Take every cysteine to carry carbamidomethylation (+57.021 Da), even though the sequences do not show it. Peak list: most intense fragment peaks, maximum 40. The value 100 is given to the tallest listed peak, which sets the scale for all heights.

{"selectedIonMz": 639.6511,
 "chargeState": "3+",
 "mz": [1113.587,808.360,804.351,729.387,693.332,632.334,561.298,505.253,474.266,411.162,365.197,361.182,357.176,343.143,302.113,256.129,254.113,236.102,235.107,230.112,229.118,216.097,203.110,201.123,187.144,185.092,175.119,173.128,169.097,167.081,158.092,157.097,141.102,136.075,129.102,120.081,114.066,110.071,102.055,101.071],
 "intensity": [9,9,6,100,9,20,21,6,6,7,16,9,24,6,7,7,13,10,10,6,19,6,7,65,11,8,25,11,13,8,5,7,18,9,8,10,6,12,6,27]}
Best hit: DIQMTQSPSSLPASLGER 0.99
Modified residues: none; Molecular formula: C79H133N23O30S; Calculated mass: 1915.9309 Da; Share of listed intensity explained: 74%; Cleavages seen: 9 of 17; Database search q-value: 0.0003; Protein: Ig-like domain-containing protein (ENSRNOG00000066082, A0A8I5ZXY4); Residues: 10-27; Species: Rattus norvegicus; Neutral mass: 1915.931 Da
Ions assigned: 101.071 imm(Q), 102.055 imm(E), 141.102 PA-CO internal, 157.097 SP-CO internal, 158.092 y1-NH3, 167.081 SP-H2O internal, 169.097 PA internal, 175.119 y1, 185.092 SP internal, 201.123 a2, 216.097 QS internal, 229.118 b2, 230.112 TQ internal, 256.129 PAS internal, 357.176 b3, 361.182 y3, 365.197 y7(2+), 474.266 y4, 561.298 y5, 632.334 y6, 729.387 y7, 804.351 b7, 1113.587 y11

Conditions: Sample source (organism): Rattus norvegicus. Sample conditions: method: nanoLC-MS/MS, data-dependent acquisition, label-free. The protease used was trypsin.